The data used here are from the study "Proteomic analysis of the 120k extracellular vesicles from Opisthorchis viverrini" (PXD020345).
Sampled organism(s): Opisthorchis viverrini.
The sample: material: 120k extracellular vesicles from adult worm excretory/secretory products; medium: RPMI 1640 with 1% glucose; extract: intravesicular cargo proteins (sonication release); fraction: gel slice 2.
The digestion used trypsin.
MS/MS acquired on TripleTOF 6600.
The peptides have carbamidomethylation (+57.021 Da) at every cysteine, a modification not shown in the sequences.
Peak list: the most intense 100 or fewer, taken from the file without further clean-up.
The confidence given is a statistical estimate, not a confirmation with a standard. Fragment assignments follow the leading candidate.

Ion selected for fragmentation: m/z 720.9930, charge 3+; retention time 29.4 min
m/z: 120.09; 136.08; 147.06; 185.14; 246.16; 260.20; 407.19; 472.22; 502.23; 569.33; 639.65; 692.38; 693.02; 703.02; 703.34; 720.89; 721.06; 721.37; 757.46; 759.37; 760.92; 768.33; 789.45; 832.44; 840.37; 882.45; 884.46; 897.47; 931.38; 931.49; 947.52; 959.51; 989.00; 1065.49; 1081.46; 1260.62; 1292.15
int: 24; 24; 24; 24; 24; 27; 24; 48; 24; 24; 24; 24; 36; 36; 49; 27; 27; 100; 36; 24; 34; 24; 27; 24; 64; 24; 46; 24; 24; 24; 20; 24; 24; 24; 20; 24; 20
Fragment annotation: none made
Proposed peptide: not identified
Observed mass: 2159.957 Da